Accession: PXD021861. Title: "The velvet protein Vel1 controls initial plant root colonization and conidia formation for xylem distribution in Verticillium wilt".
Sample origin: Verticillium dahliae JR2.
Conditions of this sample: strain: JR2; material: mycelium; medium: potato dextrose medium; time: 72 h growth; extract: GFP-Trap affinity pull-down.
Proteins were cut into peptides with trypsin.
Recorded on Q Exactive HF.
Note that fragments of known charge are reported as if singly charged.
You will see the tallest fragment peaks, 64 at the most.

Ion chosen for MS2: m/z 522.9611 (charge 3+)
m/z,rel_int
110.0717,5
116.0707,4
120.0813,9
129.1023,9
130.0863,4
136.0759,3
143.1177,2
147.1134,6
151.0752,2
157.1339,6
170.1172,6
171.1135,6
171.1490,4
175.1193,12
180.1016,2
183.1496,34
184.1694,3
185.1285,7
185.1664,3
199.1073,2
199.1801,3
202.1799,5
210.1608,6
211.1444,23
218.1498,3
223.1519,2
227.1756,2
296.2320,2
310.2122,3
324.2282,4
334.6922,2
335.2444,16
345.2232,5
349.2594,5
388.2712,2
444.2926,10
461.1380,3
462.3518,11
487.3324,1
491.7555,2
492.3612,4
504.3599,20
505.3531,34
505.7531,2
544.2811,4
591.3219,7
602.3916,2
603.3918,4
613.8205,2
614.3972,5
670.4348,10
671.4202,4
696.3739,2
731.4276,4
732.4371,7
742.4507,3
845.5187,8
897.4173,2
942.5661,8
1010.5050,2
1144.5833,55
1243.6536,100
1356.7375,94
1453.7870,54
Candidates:
  LPLVGGHEGAGIVVAR with a sodium ion in place of a proton (+21.982 Da); the site is not settled (fairly high, 90%)
Source protein: alcohol dehydrogenase (BJF96_g4110, A0A2J8CIU0)
Species: Verticillium dahliae
Labelled peaks: y13 at 1243.6536, y14 at 1356.7375, y12 at 1144.5833, y15 at 1453.7870, a2 at 183.1496, b2 at 211.1444, y1 at 175.1193, y4 at 444.2926, GI internal at 171.1135, y6 at 614.3972, y3 at 345.2232, imm. H at 110.0717, y11(2+) at 544.2811, b3 at 324.2282, PLV internal at 310.2122, y8 at 742.4507, GI-CO internal at 143.1177, b11(2+) at 505.7531, a3 at 296.2320, y13-NH3(2+) at 613.8205, b11 at 1010.5050